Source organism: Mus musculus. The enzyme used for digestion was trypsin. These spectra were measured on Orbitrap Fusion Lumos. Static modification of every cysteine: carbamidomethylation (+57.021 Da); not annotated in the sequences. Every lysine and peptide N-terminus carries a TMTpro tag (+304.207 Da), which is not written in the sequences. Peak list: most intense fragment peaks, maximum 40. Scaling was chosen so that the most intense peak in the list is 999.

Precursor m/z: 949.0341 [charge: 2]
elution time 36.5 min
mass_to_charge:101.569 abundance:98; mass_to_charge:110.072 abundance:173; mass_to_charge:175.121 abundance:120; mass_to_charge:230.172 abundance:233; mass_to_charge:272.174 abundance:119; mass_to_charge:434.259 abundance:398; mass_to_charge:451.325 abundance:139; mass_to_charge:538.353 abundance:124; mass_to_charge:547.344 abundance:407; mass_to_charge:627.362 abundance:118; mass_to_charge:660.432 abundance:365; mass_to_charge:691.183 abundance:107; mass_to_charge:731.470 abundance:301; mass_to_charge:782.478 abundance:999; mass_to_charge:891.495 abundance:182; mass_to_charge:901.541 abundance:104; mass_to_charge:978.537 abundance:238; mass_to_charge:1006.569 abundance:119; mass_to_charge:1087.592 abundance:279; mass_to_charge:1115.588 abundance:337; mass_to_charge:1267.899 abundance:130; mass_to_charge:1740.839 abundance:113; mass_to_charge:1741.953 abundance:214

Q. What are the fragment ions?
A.
110.072  H immonium
434.259  b1
451.325  y1
538.353  y2
547.344  b2
660.432  b3
731.470  b4
782.478  y4
891.495  b5
901.541  y5-H2O
978.537  b6
1006.569  y6
1087.592  a7
1115.588  b7

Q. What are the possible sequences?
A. ELLACSHPFSK (firm, 99%)

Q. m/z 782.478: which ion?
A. The ion observed at m/z 782.478 is y4. It represents the last 4 residues (PFSK), charge 1+.

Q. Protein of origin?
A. Beta-adrenergic receptor kinase 1 (Grk2, Q99MK8), residues 116 to 126.